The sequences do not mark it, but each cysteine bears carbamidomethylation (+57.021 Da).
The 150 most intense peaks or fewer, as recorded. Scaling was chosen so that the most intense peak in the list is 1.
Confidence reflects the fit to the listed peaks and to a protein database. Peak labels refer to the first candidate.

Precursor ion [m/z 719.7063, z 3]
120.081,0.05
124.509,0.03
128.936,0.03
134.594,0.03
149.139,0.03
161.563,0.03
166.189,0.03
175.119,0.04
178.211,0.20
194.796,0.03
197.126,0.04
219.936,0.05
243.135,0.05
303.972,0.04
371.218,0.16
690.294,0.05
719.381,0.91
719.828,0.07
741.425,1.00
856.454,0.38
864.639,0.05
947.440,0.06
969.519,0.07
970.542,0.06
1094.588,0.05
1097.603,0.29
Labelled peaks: 175.12 is y1 | 741.43 is y6 | 371.22 is y6²⁺ | 856.45 is y7 | 969.52 is y8 | 1097.60 is y10 | 243.14 is b2 | 947.44 is b9
Putative peptide: LEATSQSTEIGAIDPQDLIR
Match confidence: fairly high, 90%
Chemical formula: C91H153N25O35 | Share of listed intensity explained: 54% | Cleavages seen: 7 of 19 | Protein match: Nesprin-1-like isoform X1 (LOC113497210, A0A7E5VVT2) | Protein positions: 15462-15481 | Precursor neutral mass: 2156.097 Da | Order taken from the database: L1-E2, A3-E9, G11-A12, P15-I19

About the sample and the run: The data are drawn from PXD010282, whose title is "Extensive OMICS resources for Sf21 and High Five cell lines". The study's record names Spodoptera frugiperda and Trichoplusia ni. Sample details: strain: High Five; material: cells; extract: tryptic peptides, high pH reversed-phase prefractionated; method: MaxQuant Andromeda peak list, HCD FTMS. The enzyme used for digestion was trypsin. Multiply charged fragments may be listed at their singly charged m/z, since the data were charge-deconvoluted.